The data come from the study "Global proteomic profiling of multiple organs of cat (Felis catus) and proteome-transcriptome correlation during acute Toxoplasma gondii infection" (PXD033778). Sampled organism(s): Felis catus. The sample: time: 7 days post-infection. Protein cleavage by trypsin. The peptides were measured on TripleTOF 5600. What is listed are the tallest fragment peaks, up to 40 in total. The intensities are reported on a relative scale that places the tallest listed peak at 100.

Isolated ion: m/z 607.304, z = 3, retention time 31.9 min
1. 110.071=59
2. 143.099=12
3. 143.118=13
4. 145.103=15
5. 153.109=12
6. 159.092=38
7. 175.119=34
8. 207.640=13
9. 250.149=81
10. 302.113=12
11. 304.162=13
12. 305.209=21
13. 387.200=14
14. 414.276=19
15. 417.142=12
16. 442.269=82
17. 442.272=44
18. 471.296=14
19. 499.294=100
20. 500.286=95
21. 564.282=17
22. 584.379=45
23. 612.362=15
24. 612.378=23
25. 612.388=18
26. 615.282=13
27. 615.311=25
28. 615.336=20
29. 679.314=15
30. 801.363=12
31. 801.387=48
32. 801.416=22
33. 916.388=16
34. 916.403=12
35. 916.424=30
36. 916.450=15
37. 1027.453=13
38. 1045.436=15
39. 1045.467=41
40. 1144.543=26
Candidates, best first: {"[+304.2054]-HGIVEDWDLM[+15.9949]ER": 0.99}
PTMs: an iTRAQ 8-plex tag on the N-terminus and oxidation on M10
Calculated mass: 1818.8877 Da
Cleavages seen: 7 of 11
Neutral mass: 1818.890 Da
Ions assigned:
1. 110.071=59 imm H
2. 143.099=12 ?
3. 143.118=13 ?
4. 145.103=15 ?
5. 153.109=12 ?
6. 159.092=38 imm W
7. 175.119=34 y1
8. 207.640=13 ?
9. 250.149=81 b2^2
10. 302.113=12 int DW
11. 304.162=13 y2
12. 305.209=21 ?
13. 387.200=14 y3-64
14. 414.276=19 a1
15. 417.142=12 int DWD
16. 442.269=82 ?
17. 442.272=44 b1
18. 471.296=14 a2
19. 499.294=100 b2
20. 500.286=95 y4-64
21. 564.282=17 y4
22. 584.379=45 a3
23. 612.362=15 ?
24. 612.378=23 b3
25. 612.388=18 ?
26. 615.282=13 ?
27. 615.311=25 y5-64
28. 615.336=20 ?
29. 679.314=15 y5
30. 801.363=12 ?
31. 801.387=48 y6-64
32. 801.416=22 ?
33. 916.388=16 ?
34. 916.403=12 ?
35. 916.424=30 ?
36. 916.450=15 ?
37. 1027.453=13 ?
38. 1045.436=15 ?
39. 1045.467=41 ?
40. 1144.543=26 ?